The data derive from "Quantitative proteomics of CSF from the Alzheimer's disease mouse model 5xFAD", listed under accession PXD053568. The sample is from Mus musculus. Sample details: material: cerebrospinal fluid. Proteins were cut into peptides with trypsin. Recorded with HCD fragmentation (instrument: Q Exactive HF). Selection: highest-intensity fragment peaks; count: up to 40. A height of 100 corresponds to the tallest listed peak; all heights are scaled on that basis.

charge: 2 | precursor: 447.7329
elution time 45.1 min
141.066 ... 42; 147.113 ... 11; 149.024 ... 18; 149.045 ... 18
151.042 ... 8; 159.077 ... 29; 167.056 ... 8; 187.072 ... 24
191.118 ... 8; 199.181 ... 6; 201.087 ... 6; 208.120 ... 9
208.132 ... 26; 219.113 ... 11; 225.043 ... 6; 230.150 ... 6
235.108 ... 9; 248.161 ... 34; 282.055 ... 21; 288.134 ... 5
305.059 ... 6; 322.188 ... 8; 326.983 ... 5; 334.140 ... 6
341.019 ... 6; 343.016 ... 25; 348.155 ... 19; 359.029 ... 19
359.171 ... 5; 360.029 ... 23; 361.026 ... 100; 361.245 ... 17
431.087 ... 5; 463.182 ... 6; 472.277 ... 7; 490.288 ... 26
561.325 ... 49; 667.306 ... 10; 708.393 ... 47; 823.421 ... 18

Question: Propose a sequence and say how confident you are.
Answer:
* ADFAEITK | 0.99

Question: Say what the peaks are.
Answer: 147.113 y1 | 159.077 a2 | 187.072 b2 | 230.150 y2-H2O | 248.161 y2 | 334.140 b3 | 348.155 internal FAE | 361.245 y3 | 463.182 internal DFAE | 472.277 y4-H2O | 490.288 y4 | 561.325 y5 | 708.393 y6 | 823.421 y7